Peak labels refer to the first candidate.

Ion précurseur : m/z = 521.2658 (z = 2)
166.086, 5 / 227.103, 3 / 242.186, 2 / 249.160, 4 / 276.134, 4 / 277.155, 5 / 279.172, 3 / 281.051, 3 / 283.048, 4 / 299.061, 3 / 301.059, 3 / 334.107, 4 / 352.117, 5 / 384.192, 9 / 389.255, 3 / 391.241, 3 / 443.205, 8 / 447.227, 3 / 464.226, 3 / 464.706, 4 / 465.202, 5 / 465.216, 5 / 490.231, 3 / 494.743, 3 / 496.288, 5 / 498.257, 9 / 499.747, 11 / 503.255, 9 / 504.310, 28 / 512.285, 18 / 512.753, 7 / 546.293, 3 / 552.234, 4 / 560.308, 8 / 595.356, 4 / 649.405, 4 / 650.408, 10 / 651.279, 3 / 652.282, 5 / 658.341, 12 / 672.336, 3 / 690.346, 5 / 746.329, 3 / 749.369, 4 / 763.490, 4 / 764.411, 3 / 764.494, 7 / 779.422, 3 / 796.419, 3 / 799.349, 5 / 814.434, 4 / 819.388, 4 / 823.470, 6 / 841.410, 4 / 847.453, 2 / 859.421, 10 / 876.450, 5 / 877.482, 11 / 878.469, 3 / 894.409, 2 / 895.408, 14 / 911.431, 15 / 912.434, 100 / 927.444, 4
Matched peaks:
m/z 166.086: y(1)
m/z 384.192: y(3)
m/z 512.753: prec-NH3^2
m/z 658.341: b(7)
m/z 876.450: b(9)
Hits:
  AEVTTGVFAF, 60%

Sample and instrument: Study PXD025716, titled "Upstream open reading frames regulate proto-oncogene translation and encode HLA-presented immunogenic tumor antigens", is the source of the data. The sample material stems from Homo sapiens. The sample: material: CD34-enriched hematopoietic progenitor cells from mobilized blood; clinical group: benign (no hematological malignancy); extract: HLA class I peptides (W6/32 immunoaffinity); method: nano-LC-MS/MS, Orbitrap Fusion Lumos, CID, positive. The analysis was done without digesting the sample with a protease. Fragmentation technique: CID.